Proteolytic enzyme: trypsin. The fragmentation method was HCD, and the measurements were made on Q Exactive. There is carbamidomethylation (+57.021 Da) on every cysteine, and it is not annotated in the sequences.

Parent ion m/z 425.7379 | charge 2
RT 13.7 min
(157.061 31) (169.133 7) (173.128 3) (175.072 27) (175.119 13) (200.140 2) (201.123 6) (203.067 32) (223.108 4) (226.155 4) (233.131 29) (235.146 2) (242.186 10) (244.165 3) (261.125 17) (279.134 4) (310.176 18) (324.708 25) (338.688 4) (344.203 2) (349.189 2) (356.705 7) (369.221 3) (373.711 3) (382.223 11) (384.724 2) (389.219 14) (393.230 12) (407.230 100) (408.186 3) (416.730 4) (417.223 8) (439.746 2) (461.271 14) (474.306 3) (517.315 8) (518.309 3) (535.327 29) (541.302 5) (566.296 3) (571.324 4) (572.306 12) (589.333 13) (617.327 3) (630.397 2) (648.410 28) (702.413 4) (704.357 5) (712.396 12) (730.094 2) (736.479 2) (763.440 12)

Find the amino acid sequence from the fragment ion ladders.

In neutral form, the 2+ precursor at m/z 425.7379 has a mass of 849.461 Da.

Stepping through the y ions from the C-terminus, beginning from water plus a proton (19.018):
y2 310.176: +291.158 = a gap that fits K + Y (order open)
y3 407.230: +97.054 = P
y4 535.327: +128.097 = K
y5 648.410: +113.083 = L/I
y6 763.440: +115.030 = D
Step from the last y ion to MH+: 87.03 = S

Start at 1.007 (a proton) and follow the b series from the N-terminus:
b2 203.067: +202.060 = a gap that fits A + M, or D + S (order open)
b? 541.302: +338.235 = unidentified residues
b? 704.357: +163.055 = Y
Between the last b ion and the whole peptide (MH+ - H2O): 128.10 = K

For the matched peptide, SDLKPYK, the calculated mass is 849.460 Da. Caveat: nothing in these steps tells L from I.

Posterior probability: 99%
Peak assignments: 175.072 = a2, 203.067 = b2, 226.155 = internal-KP, 233.131 = internal-PY-CO, 242.186 = internal-LK, 261.125 = internal-PY, 310.176 = y2, 324.708 = y5++, 373.711 = y6-NH3++, 382.223 = y6++, 389.219 = y3-H2O, 407.230 = y3, 416.730 = p-H2O++, 417.223 = p-NH3++, 517.315 = y4-H2O, 535.327 = y4, 541.302 = b5, 648.410 = y5, 704.357 = b6, 763.440 = y6